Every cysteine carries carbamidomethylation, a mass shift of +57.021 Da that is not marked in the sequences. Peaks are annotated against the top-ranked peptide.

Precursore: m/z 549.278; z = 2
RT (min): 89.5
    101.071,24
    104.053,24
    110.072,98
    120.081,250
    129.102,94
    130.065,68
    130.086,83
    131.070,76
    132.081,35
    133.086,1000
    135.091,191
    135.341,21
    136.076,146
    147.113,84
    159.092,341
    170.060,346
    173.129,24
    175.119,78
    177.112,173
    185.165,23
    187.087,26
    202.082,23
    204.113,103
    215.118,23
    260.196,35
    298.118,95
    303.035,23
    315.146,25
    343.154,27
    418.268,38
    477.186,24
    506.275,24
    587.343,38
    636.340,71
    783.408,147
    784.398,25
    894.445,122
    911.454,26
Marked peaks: 147.113 (y1), 260.196 (y2), 418.268 (y4), 636.340 (y6), 783.408 (y7), 911.454 (y8), 315.146 (b2), 129.102 (y1-H2O), 130.086 (y1-NH3), 894.445 (y8-NH3), 298.118 (b2-NH3), 101.071 (imm Q), 104.053 (imm M), 120.081 (imm F), 159.092 (imm W)
Best candidate: WQFSMSAIK
Assignment confidence: 99%
Elemental formula: C51H76N12O13S; Calculated mass: 1096.5376 Da; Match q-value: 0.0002; Taxon: Homo sapiens; Neutral mass: 1096.541 Da

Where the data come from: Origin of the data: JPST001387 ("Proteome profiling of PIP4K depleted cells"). The sample was sourced from Homo sapiens. The sample: strain: U2OS; material: cells. Protease used: trypsin. Spectra from Q Exactive.